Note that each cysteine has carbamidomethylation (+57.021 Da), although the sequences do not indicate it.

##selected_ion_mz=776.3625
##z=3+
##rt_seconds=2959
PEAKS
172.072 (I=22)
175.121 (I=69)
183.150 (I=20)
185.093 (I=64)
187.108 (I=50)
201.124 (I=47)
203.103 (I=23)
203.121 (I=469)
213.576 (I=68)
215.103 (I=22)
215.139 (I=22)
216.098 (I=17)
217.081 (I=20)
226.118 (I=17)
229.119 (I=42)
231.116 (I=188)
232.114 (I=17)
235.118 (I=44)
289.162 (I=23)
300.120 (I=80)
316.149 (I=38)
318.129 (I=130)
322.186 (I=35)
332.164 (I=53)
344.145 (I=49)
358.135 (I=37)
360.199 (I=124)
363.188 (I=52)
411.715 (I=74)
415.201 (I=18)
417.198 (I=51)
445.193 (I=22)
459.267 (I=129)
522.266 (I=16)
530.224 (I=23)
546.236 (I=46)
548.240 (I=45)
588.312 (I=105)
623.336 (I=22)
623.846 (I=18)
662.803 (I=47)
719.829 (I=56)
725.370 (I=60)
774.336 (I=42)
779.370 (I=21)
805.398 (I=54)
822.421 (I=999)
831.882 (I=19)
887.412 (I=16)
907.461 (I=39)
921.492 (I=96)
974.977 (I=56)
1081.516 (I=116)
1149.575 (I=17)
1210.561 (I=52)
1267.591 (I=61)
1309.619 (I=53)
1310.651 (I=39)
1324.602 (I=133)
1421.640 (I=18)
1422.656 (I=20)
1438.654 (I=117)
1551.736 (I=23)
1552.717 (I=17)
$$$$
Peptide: MVTTDVELNGGECVPHEVANR
Estimated confidence: 99%
Mods: only the fixed ones | Calculated mass: 2326.0682 Da | Error: -1.1 ppm | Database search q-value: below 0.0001 | Protein: CYRIA/CYRIB Rac1 binding domain-containing protein (DPMN_083434, A0A9D3Y9B9) | Stretches of unproven order: M1-V2, T4-D5, V6-E7
Annotated peaks: y1 175.121, y2 289.162, y3 360.199, y4 459.267, y5 588.312, y6 725.370, y6++ 363.188, y7 822.421, y7++ 411.715, y8 921.492, y9 1081.516, y10 1210.561, y11 1267.591, y12 1324.602, y12++ 662.803, y13 1438.654, y13++ 719.829, y14 1551.736, b2 231.116, b3 332.164, b5 548.240, y7-NH3 805.398, y15-H2O++ 831.882, b4-H2O 415.201, b5-H2O 530.224, a2 203.121, int NG 172.072, int TT-H2O 185.093, int DV-CO 187.108, int VT 201.124, int TT 203.103, int DV 215.103, int TD 217.081, int VE 229.119, int PH 235.118, int TTD-H2O 300.120, int TDV 316.149, int TTD 318.129, int DVE 344.145, int NGGE 358.135, int VTTD 417.198, int TDVE 445.193

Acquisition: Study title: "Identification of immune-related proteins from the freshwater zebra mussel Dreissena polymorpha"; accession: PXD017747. The sample comes from Dreissena polymorpha. Hemolymph centrifuged into hemocytes (Tri-reagent extraction) and plasma (acetone precipitation); short SDS-PAGE migration, single band, trypsin digestion; nanoLC C18 90 min gradient, Q Exactive HF data-dependent Top20, spectral counting. Digestion was done with trypsin. The experiment used Q Exactive HF as its mass spectrometer.